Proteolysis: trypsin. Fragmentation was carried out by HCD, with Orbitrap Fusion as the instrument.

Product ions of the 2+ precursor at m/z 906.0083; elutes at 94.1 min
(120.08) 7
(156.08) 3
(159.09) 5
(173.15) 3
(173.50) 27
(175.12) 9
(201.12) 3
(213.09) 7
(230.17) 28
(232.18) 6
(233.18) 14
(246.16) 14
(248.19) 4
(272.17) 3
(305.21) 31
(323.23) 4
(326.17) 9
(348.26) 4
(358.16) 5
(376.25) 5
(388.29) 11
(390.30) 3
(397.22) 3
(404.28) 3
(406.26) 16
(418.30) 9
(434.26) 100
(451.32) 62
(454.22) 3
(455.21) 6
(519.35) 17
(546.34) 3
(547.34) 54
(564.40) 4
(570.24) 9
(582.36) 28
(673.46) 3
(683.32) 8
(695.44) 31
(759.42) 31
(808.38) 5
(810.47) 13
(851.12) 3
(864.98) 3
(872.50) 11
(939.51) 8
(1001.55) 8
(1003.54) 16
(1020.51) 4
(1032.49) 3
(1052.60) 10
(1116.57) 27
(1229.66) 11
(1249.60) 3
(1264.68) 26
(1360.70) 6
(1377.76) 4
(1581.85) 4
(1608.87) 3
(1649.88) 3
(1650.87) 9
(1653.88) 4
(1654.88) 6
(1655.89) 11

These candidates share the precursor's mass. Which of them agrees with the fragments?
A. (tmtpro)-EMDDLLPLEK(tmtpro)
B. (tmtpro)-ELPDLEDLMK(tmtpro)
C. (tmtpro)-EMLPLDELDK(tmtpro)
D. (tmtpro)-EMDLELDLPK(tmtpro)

B
Matched b and y ions stand at 4 for A, 16 for B, 5 for C and 4 for D.

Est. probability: 99%
Fragment annotation: b1 = 434.26 | y1 = 451.32 | b2 = 547.34 | y3 = 695.44 | whole tag = 305.21 | b4 = 759.42 | y2 = 582.36 | b7 = 1116.57 | y8 = 1264.68 | a2 = 519.35 | a1 = 406.26 | y4 = 810.47 | b8 = 1229.66 | b5 = 872.50 | y6 = 1052.60 | internal LPD = 326.17 | internal PDLED = 570.24 | y5 = 939.51 | b6 = 1001.55 | internal PDLEDL = 683.32 | internal PD = 213.09 | internal PDLE = 455.21 | b9 = 1360.70 | internal DLE = 358.16 | y9 = 1377.76